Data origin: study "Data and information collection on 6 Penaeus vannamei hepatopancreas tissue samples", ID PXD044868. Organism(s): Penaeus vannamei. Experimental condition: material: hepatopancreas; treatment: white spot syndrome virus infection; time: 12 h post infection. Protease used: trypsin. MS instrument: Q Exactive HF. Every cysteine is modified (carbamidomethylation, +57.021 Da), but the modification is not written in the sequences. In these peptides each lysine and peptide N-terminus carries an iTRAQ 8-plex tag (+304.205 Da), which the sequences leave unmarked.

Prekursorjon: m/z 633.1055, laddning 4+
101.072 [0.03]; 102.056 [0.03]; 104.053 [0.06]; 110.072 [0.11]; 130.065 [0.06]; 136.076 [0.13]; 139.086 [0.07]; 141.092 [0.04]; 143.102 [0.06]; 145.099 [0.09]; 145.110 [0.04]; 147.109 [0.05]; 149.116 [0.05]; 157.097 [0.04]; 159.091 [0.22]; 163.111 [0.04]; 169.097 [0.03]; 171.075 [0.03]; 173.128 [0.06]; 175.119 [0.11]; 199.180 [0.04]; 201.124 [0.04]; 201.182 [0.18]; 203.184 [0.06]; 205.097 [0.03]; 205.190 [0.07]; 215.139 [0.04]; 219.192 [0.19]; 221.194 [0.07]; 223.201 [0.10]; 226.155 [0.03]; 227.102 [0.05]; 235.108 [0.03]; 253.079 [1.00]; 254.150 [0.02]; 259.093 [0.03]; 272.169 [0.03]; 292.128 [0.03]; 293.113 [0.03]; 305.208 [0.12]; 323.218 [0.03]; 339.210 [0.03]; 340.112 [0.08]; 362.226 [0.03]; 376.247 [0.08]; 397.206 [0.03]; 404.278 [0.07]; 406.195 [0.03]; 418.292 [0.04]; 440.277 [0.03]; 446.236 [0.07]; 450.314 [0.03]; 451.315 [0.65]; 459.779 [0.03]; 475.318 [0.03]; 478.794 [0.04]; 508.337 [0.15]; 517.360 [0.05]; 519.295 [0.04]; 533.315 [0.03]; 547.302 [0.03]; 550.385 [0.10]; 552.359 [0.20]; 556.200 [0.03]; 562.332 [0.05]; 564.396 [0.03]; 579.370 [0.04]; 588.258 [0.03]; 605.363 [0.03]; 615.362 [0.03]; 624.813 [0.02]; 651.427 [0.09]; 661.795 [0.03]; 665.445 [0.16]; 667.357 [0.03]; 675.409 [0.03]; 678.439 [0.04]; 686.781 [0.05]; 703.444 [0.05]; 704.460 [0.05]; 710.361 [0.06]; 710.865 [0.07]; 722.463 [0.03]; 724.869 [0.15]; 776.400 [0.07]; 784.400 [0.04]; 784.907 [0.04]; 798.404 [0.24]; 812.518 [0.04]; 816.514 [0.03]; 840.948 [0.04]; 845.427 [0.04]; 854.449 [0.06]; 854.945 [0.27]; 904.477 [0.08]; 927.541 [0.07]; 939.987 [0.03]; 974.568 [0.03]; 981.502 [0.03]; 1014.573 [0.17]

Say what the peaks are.
imm. E at 102.056 | imm. W at 159.091 | intact tag at 305.208 | b1 at 376.247 | y1 at 451.315 | y2 at 550.385 | b2 at 562.332 | y3 at 651.427 | b3 at 675.409 | y4-18 at 704.460 | y4 at 722.463 | b9^2+ at 724.869 | b10^2+ at 798.404 | b11^2+ at 854.945 | b12^2+ at 904.477 | b13^2+ at 939.987 | b14-18^2+ at 981.502

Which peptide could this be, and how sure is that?
#1 AWLTEEREEFLVATVK: 99%

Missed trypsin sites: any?
Missed sites: 1, after R7.

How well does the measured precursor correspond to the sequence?
The expected m/z is 633.1098, making the error -6.8 ppm.